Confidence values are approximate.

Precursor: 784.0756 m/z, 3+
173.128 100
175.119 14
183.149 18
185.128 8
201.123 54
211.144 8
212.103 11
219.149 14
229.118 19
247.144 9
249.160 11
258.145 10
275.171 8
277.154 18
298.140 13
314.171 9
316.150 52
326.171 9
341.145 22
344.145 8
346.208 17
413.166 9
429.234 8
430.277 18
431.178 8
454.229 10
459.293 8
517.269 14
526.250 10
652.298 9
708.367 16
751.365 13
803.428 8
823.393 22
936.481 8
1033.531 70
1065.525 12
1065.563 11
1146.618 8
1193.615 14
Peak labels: {"y9": 1033.531, "y7": 823.393, "internal-PNE": 341.145, "y4": 430.277, "y6": 708.367, "a2": 219.149, "y9(2+)": 517.269, "y1": 175.119, "b6": 751.365, "internal-PNEL": 454.229, "b2": 247.144, "b5": 652.298, "internal-EVP": 326.171, "y8": 936.481, "y10": 1146.618}
Proposed sequence: FVFEEVPNELLPLDYDALAR
Certainty: 50%
Competing matches: FVFEEVPNEILPLDYDALAR (50%)
Leucine and isoleucine cannot be told apart here.
Precursor neutral mass: 2349.205 Da

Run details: The sample under study is from Roseburia intestinalis L1-82. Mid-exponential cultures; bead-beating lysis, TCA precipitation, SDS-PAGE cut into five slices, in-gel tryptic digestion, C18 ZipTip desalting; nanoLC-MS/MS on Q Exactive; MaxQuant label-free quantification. Recorded for this sample: strain: L1-82; genome: PRJNA30005; medium: YCFA with 0.5% glucose; time: mid-exponential phase. Enzymatic digestion was performed using trypsin. Which instrument and fragmentation? Q Exactive and HCD.